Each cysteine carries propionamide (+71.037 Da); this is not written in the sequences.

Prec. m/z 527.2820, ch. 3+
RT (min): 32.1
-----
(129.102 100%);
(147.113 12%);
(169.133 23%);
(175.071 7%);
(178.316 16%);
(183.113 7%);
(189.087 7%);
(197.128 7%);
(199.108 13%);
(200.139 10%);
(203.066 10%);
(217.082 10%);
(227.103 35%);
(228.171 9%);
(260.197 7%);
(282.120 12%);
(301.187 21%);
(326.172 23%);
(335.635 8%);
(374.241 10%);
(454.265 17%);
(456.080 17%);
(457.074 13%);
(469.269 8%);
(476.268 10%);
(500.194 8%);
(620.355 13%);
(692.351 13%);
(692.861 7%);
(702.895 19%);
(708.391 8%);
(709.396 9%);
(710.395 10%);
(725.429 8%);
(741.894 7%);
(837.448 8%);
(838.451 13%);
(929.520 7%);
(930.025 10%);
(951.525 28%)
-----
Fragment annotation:
mz,ion
129.102,y1-H2O+
147.113,y1+
169.133,a2+
197.128,b2+
301.187,y3+
692.351,y13++
741.894,y14++
Candidates, best first:
* PVGSTVHNVEMKPGK 75%
Measured neutral mass: 1578.824 Da

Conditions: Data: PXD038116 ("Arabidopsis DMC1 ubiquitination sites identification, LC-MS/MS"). In vitro ubiquitinated recombinant DMC1 reduced with DTT, alkylated with acrylamide, FASP trypsin digestion; nanoLC (EASY-nLC 1200, C18) on Orbitrap Fusion Lumos, data-dependent HCD MS/MS. Experimental condition: organism: Arabidopsis thaliana; material: recombinant DMC1 protein purified from Escherichia coli; treatment: in vitro ubiquitination assay. Digestion of the proteins employed trypsin. Source instrument: Orbitrap Fusion Lumos.